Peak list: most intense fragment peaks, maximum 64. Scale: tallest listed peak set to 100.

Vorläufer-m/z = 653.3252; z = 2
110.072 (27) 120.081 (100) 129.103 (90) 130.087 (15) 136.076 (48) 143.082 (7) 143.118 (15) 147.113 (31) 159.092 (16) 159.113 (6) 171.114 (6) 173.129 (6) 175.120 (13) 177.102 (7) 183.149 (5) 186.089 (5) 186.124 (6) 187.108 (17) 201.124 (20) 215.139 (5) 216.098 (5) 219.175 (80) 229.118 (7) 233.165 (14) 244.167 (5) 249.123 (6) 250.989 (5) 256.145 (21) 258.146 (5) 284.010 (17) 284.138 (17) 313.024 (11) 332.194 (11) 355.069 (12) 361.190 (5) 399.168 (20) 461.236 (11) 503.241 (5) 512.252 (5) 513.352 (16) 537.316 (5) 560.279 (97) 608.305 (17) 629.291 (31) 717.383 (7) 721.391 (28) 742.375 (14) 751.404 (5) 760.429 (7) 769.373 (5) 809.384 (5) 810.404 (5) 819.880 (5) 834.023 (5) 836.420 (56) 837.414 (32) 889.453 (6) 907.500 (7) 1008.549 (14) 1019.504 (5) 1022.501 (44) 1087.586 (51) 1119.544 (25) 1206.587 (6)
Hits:
1. VSPWDLFEGQK, probability 99%
Mods: none
Elemental formula: C61H88N14O18
Precursor error: -3.3 ppm
Intensity explained: 56%
Protein match: Mediator of RNA polymerase II transcription subunit 12-like protein (MED12L, Q86YW9)
Position in protein: 1671-1681
Taxon: Homo sapiens
Precursor neutral mass: 1304.636 Da
Order not fixed by the main ion series: G9-Q10
Annotated peaks:
110.072 (27) [n/a] 120.081 (100) [imm. F] 129.103 (90) [y1-H2O] 130.087 (15) [y1-NH3] 136.076 (48) [n/a] 143.082 (7) [n/a] 143.118 (15) [n/a] 147.113 (31) [y1] 159.092 (16) [imm. W] 159.113 (6) [a2] 171.114 (6) [n/a] 173.129 (6) [n/a] 175.120 (13) [n/a] 177.102 (7) [n/a] 183.149 (5) [n/a] 186.089 (5) [internal GQ] 186.124 (6) [n/a] 187.108 (17) [b2] 201.124 (20) [internal DL-CO] 215.139 (5) [n/a] 216.098 (5) [n/a] 219.175 (80) [n/a] 229.118 (7) [internal DL] 233.165 (14) [n/a] 244.167 (5) [n/a] 249.123 (6) [n/a] 250.989 (5) [n/a] 256.145 (21) [internal PW-CO] 258.146 (5) [y2-NH3] 284.010 (17) [n/a] 284.138 (17) [internal PW] 313.024 (11) [n/a] 332.194 (11) [y3] 355.069 (12) [n/a] 361.190 (5) [n/a] 399.168 (20) [internal PWD] 461.236 (11) [y4] 503.241 (5) [y8-NH3++] 512.252 (5) [internal PWDL] 513.352 (16) [n/a] 537.316 (5) [n/a] 560.279 (97) [y9++] 608.305 (17) [y5] 629.291 (31) [n/a] 717.383 (7) [n/a] 721.391 (28) [y6] 742.375 (14) [n/a] 751.404 (5) [n/a] 760.429 (7) [n/a] 769.373 (5) [n/a] 809.384 (5) [n/a] 810.404 (5) [n/a] 819.880 (5) [n/a] 834.023 (5) [n/a] 836.420 (56) [y7] 837.414 (32) [n/a] 889.453 (6) [n/a] 907.500 (7) [n/a] 1008.549 (14) [n/a] 1019.504 (5) [n/a] 1022.501 (44) [y8] 1087.586 (51) [n/a] 1119.544 (25) [y9] 1206.587 (6) [y10]

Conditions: This one is from Homo sapiens. Digestion enzyme: trypsin. The fragments were produced by HCD.